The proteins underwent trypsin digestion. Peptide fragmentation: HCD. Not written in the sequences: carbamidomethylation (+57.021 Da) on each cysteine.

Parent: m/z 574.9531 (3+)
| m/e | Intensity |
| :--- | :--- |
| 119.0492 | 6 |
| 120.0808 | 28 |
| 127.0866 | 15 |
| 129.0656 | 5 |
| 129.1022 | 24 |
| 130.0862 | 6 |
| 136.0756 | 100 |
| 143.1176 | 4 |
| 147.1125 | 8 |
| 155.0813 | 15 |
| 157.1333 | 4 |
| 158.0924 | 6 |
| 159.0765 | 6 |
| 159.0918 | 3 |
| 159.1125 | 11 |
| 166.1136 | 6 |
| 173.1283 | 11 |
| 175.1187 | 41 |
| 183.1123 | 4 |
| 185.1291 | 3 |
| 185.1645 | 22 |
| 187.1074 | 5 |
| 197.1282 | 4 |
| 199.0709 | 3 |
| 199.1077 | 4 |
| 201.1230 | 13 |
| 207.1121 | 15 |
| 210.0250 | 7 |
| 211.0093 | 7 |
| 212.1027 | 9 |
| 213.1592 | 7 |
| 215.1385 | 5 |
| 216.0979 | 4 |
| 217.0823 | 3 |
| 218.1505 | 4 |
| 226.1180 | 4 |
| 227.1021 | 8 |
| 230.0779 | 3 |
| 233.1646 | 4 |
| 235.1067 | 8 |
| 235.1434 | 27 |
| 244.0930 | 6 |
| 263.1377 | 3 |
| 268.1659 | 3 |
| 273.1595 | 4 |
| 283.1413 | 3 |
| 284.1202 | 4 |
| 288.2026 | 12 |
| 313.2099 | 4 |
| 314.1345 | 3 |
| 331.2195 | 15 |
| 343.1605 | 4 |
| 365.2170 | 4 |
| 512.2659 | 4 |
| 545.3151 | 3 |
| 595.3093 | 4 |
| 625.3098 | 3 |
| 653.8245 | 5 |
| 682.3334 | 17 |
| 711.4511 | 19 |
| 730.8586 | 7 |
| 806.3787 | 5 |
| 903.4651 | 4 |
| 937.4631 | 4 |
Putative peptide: YVPGGPESIYDVDRR, probability 99%
PTMs: none
Monoisotopic mass: 1721.8373 Da
Precursor mass error: +0.1 ppm
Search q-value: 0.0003
Precursor neutral mass: 1721.837 Da
Marked peaks:
int(PG-CO): 127.0866
imm Y: 136.0756
int(PG): 155.0813
y1-NH3: 158.0924
y2++: 166.1136
int(SI-CO): 173.1283
y1: 175.1187
int(SI-H2O): 183.1123
int(VP): 197.1282
int(ES-H2O): 199.0709
int(PE-CO): 199.1077
int(SI): 201.1230
int(PGG): 212.1027
int(ES): 217.0823
int(PE): 227.1021
a2: 235.1434
b2: 263.1377
y4++: 273.1595
y2-H2O: 313.2099
int(PES): 314.1345
y2: 331.2195
y8++: 512.2659
y4: 545.3151
y10++: 625.3098
y11++: 653.8245
y12++: 682.3334
y13++: 730.8586
y6-NH3: 806.3787